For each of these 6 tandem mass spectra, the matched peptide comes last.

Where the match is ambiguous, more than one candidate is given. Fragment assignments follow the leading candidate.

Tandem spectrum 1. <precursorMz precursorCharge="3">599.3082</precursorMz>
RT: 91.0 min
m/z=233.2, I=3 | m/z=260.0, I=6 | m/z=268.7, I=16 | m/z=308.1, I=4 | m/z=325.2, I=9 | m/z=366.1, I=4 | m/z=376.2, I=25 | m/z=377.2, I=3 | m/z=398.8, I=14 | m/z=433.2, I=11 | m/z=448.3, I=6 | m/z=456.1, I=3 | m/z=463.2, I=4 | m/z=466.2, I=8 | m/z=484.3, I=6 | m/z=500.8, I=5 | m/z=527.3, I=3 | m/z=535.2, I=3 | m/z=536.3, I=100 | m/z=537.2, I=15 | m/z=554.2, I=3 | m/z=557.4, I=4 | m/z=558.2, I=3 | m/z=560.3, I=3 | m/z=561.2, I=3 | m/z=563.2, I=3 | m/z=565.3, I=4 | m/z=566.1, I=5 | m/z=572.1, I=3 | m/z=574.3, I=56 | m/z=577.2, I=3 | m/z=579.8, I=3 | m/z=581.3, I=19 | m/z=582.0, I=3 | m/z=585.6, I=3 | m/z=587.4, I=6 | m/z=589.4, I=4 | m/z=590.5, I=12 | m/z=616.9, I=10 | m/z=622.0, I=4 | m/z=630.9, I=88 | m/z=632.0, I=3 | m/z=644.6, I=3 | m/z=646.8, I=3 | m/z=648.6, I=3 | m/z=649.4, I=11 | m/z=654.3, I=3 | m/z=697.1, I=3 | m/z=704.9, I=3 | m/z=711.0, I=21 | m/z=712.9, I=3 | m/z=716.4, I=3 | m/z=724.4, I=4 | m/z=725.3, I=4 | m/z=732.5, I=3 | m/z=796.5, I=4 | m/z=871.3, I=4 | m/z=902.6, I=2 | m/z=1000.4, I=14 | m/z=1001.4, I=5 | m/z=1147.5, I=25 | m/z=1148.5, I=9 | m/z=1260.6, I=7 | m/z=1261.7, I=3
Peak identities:
y1+ +K[+229.1629] 376.2
y2+ +C[+57.0215] 536.3
y2++ 268.7
y3+ +I 649.4
y3++ 325.2
y4+ +F 796.5
y4++ 398.8
y5++ +E 463.2
y7++ +DI 577.2
b7+ 871.3
b8+ +E 1000.4
b8++ 500.8
b9+ +F 1147.5
b9++ 574.3
b10+ +I 1260.6
b10++ 630.9
b11++ or y9-H2O++ 711.0
y1+ 13C 377.2
y2+ 13C 537.2
b8+ 13C 1001.4
b9+ 13C 1148.5
b10+ 13C 1261.7
Leading candidate: DIEREDIEFIC[+57.0215]K[+229.1629]
Est. probability: 99%
Error: +0.2 ppm; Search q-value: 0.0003; Protein: T-complex protein 1 subunit delta (CCT4, P50991); Order taken from the database: D1-E5, D6-I7

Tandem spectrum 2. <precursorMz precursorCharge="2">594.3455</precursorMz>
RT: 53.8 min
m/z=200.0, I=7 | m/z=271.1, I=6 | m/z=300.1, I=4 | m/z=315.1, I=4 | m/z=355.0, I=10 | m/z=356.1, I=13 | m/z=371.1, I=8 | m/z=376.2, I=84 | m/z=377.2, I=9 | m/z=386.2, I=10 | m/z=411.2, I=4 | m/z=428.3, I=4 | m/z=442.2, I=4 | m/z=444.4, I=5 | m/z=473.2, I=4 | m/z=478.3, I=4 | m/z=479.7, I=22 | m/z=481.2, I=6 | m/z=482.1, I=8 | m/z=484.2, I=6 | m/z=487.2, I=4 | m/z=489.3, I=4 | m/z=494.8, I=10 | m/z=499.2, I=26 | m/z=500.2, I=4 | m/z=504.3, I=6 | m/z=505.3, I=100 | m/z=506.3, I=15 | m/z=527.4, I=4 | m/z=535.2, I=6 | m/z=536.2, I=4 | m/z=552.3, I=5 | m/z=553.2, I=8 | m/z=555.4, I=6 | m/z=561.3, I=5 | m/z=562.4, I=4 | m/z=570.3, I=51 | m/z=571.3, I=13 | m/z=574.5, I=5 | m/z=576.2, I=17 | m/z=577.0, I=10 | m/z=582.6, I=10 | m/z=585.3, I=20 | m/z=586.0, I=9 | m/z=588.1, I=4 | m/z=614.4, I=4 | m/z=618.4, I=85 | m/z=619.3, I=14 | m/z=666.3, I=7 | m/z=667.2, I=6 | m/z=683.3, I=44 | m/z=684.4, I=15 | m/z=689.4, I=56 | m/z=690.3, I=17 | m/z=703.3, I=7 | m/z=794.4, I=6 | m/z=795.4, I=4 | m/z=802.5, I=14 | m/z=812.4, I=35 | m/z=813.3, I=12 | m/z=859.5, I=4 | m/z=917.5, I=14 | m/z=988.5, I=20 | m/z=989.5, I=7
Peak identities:
y1+ +K[+229.1629] 376.2
y2+ +E 505.3
y3+ +L 618.4
y4+ +A 689.4
y5+ +L 802.5
y6+ +D 917.5
y7+ +A 988.5
y7++ 494.8
b2+ +AQ 200.0
b3+ +A 271.1
b4+ +D 386.2
b5+ +L 499.2
b6+ +A 570.3
b7+ +L 683.3
b8+ +E 812.4
y2-H2O+ 487.2
b5-H2O+ 481.2
b5-NH3+ 482.1
b6-H2O+ 552.3
b6-NH3+ 553.2
b7-NH3+ 666.3
b8-H2O+ 794.4
parent-H2O++ 585.3
y1+ 13C 377.2
b5+ 13C 500.2
y2+ 13C 506.3
b6+ 13C 571.3
y3+ 13C 619.3
b7+ 13C 684.4
y4+ 13C 690.3
b8+ 13C 813.3
y7+ 13C 989.5
Leading candidate: AQADLALEK[+229.1629]
Est. probability: 99%
Error: +0.3 ppm; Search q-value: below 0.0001; Protein: Nuclear mitotic apparatus protein 1 (NUMA1, Q14980); Order taken from the database: A1-Q2

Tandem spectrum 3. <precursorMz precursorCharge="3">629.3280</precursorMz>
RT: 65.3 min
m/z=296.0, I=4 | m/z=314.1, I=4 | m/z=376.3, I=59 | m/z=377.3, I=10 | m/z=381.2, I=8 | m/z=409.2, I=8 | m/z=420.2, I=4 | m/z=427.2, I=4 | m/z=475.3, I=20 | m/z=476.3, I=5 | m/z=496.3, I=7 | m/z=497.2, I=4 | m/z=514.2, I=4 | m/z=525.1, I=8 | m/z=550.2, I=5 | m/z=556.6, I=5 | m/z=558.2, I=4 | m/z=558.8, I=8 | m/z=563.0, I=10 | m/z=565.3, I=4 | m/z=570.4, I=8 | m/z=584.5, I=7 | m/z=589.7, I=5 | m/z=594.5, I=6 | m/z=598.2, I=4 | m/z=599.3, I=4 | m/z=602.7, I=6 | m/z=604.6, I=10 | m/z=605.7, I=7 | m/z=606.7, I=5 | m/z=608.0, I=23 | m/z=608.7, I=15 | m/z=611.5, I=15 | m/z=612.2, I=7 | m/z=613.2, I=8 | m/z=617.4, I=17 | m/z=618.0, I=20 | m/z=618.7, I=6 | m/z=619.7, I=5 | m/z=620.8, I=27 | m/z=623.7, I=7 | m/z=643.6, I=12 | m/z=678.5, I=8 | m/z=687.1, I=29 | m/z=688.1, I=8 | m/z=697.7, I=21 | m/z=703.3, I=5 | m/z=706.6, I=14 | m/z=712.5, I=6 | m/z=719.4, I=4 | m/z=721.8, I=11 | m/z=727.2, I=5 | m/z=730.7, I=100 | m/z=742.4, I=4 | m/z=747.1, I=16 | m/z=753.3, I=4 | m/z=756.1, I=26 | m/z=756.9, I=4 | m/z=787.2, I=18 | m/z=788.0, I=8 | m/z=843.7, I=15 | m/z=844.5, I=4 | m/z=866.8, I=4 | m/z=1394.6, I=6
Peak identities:
y1+ +K[+229.1629] 376.3
y2+ +V 475.3
y3+ +E 604.6
y4+ +D 719.4
y8++ 558.2
y9++ +V 608.0
y10++ +A 643.6
y11++ +S 687.1
y12++ +S 730.7
y13++ +L 787.2
y13+++ 525.1
y14++ +L 843.7
y14+++ 563.0
b3+ +EAL 314.1
b4+ +L 427.2
b5+ +S 514.2
b12++ 584.5
b14++ +DE 706.6
b15++ +V 756.1
b4-H2O+ 409.2
b5-H2O+ 496.3
b15-H2O++ 747.1
y12-NH3++ or y12-H2O++ 721.8
y1+ 13C 377.3
y2+ 13C 476.3
Leading candidate: EALLSSAVDHGSDEVK[+229.1629]
Est. probability: 99%
Error: -0.5 ppm; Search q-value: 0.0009; Protein: T-complex protein 1 subunit beta (CCT2, P78371); Order taken from the database: E1-A2, D9-S12

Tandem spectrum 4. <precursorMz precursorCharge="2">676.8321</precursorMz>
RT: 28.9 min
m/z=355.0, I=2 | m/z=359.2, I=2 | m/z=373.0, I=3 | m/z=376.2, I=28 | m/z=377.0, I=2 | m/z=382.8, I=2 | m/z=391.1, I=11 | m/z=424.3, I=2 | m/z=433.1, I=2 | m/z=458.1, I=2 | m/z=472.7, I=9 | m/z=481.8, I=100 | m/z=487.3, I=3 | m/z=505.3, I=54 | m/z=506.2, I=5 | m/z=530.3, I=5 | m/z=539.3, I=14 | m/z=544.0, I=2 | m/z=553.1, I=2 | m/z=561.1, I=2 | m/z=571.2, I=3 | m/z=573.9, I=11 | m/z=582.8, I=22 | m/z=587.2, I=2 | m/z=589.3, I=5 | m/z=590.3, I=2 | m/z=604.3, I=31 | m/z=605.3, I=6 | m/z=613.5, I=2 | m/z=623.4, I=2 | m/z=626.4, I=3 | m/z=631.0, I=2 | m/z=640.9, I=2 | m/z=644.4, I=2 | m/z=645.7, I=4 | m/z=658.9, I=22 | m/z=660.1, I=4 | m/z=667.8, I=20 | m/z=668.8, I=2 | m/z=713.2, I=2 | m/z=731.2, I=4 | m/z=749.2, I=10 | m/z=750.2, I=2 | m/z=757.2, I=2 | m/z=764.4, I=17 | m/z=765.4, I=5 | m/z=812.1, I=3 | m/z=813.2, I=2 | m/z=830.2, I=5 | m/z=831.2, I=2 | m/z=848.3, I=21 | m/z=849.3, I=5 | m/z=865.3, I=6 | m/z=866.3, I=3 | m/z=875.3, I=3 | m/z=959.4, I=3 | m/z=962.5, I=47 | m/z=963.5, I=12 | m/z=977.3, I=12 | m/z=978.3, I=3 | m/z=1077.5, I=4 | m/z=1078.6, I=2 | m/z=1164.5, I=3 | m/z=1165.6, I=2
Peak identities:
y1+ +K[+229.1629] 376.2
y2+ +E 505.3
y3+ +V 604.3
y4+ +C[+57.0215] 764.4
y5+ +T 865.3
y6+ +P 962.5
y6++ 481.8
y7+ +D 1077.5
y7++ 539.3
y8+ +S 1164.5
y8++ 582.8
y9++ +S 626.4
b4+ 391.1
b6+ +PT 589.3
b7+ +C[+57.0215] 749.2
b8+ +V 848.3
b9+ +E 977.3
y1-NH3+ 359.2
y2-H2O+ 487.3
y6-H2O++ 472.7
y8-H2O++ 573.9
b4-H2O+ 373.0
b6-H2O+ 571.2
b7-H2O+ 731.2
b8-H2O+ 830.2
b9-H2O+ 959.4
parent-H2O++ 667.8
y1+ 13C 377.0
y2+ 13C 506.2
b6+ 13C 590.3
y3+ 13C 605.3
b7+ 13C 750.2
y4+ 13C 765.4
b8-H2O+ 13C 831.2
b8+ 13C 849.3
y5+ 13C 866.3
y6+ 13C 963.5
b9+ 13C 978.3
y7+ 13C 1078.6
y8+ 13C 1165.6
Leading candidate: TSSDPTC[+57.0215]VEK[+229.1629]
Est. probability: 99%
Error: +0.3 ppm; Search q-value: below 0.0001; Protein: Exportin-1 (XPO1, O14980); Order taken from the database: none

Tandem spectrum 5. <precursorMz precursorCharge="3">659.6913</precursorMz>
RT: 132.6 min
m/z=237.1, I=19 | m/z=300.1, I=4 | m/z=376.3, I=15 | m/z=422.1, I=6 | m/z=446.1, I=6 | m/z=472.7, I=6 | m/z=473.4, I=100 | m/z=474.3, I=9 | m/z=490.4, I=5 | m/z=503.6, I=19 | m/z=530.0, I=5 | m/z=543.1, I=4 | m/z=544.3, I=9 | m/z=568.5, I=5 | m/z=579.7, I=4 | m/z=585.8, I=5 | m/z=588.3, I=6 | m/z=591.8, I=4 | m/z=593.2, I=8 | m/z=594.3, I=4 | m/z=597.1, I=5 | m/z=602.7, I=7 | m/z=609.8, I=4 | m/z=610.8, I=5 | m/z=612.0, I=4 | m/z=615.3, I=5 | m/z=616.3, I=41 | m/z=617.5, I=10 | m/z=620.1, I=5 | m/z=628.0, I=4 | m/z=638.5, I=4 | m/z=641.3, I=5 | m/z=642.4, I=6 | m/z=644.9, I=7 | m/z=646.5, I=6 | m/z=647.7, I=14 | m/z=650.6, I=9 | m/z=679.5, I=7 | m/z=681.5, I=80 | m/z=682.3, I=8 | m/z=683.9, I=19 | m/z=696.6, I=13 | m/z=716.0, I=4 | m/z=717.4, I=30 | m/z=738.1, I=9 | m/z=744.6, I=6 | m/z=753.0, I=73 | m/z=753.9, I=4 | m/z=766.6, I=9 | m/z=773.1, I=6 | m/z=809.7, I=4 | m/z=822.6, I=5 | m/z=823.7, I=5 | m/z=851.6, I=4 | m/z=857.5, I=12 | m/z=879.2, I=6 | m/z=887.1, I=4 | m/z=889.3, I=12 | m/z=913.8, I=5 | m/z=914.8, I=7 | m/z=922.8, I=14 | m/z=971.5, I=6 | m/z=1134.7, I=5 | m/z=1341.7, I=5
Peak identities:
y1+ +K[+229.1629] 376.3
y2+ +P 473.4
y2++ 237.1
y3+ +A 544.3
y4+ +A 615.3
y7++ +YPM 503.6
y8++ +E 568.5
y10++ +PE 681.5
y11++ +L 738.1
b8+ 971.5
b11++ +YPM 682.3
b12++ +A 717.4
b13++ +A 753.0
b5+ or b10++ 616.3
y2+ 13C 474.3
Leading candidate: LELFLPEEYPMAAPK[+229.1629]
Est. probability: 99%
Error: -0.6 ppm; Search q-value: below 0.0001; Protein: Ubiquitin-conjugating enzyme E2 N (UBE2N, P61088); Order taken from the database: L1-F4, P6-E7, Y9-M11

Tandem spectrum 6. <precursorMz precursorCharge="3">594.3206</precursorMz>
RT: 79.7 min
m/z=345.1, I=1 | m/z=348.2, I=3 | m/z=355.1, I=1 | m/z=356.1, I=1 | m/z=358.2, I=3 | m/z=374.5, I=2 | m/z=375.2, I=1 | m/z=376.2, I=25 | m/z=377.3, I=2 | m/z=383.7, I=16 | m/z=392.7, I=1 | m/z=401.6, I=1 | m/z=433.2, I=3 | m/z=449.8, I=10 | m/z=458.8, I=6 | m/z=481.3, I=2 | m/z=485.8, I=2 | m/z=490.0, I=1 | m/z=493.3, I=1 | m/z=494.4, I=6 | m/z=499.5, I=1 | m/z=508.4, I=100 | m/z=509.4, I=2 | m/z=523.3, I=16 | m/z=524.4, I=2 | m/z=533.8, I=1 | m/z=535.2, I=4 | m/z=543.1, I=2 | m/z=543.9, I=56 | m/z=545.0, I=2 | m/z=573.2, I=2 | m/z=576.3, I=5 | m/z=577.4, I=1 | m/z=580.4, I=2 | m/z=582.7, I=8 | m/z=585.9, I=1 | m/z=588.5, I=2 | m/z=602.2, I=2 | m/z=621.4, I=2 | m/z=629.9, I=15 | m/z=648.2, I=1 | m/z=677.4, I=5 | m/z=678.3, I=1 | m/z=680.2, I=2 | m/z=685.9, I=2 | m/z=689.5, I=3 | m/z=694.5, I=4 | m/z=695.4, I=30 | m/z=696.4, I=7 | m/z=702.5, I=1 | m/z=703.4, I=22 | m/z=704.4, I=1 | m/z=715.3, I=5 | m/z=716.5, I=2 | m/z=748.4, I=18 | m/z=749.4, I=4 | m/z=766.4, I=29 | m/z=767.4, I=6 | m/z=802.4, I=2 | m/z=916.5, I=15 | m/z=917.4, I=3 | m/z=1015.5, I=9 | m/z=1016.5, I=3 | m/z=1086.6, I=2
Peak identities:
y1+ +K[+229.1629] 376.2
y2+ +F 523.3
y3+ +G 580.4
y4+ +N[+0.9840] 695.4
y4++ 348.2
y5+ +A 766.4
y5++ 383.7
y6++ +V 433.2
b5+ 715.3
b6+ +S 802.4
b7+ +N 916.5
b7++ 458.8
b8+ +V 1015.5
b8++ 508.4
b9+ +A 1086.6
b9++ 543.9
b11++ +N[+0.9840]G 629.9
b12++ +F 703.4
y4-H2O+ 677.4
y5-H2O+ 748.4
b7-H2O++ 449.8
b12-H2O++ 694.5
y1+ 13C 377.3
y2+ 13C 524.4
y4-H2O+ 13C 678.3
y4+ 13C 696.4
b5+ 13C 716.5
y5+ 13C 767.4
b7+ 13C 917.4
b8+ 13C 1016.5
Leading candidate: [+229.1629]-AEGDISNVAN[+0.9840]GFK[+229.1629]
Est. probability: 98%
Error: -0.5 ppm; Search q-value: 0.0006; Protein: Ataxin-10 (ATXN10, Q9UBB4); Order taken from the database: A1-I5

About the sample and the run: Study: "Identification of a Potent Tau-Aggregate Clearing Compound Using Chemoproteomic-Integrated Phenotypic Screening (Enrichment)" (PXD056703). Biological source: Homo sapiens. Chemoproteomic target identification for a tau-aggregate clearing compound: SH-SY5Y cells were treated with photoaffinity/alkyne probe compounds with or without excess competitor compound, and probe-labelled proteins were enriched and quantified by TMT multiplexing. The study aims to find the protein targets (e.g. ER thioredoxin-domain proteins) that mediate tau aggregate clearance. Experimental condition: strain: SH-SY5Y; material: cell lysate; extract: streptavidin enrichment of probe-labelled proteins. Proteolytic enzyme: trypsin. Recorded with CID fragmentation (instrument: Orbitrap Fusion Lumos). Low-resolution MS/MS; allow 0.5 m/z on fragment masses.